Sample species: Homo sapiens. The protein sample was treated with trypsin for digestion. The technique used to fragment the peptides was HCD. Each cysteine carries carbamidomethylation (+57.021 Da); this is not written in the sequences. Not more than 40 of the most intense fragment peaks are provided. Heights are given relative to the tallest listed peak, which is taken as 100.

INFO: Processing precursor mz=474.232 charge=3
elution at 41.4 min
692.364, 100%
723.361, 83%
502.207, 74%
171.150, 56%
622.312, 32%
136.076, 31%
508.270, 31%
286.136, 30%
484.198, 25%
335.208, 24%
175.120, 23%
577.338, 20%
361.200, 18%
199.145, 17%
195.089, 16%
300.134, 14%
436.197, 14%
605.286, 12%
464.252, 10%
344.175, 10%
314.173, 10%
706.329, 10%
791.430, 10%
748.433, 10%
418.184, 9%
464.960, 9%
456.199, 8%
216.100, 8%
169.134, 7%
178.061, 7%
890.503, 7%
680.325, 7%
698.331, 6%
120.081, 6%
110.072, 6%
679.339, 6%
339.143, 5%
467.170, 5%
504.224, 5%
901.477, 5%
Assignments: 175.120 y1 +R, 361.200 y2 +W, 508.270 y3 +F, 622.312 y4 +N, 723.361 y5 +T, 195.089 b2 +GH, 339.143 b4 +SG, 502.207 b5 +Y, 300.134 b6(2+) +P, 698.331 b7 +V, 344.175 y2-NH3, 605.286 y4-NH3, 706.329 y5-NH3, 901.477 y7-H2O, 484.198 b5-H2O, 680.325 b7-H2O, 216.100 internal TN, 110.072 imm H, 120.081 imm F, 136.076 imm Y
Interpretation: GHSGYPVTNFWR (confident)
Modified residues: none; Elemental formula: C66H89N19O17; Monoisotopic mass: 1419.6684 Da; From protein: Chorion-specific transcription factor GCMb (GCM2, O75603); Organism: Homo sapiens; Precursor neutral mass: 1419.674 Da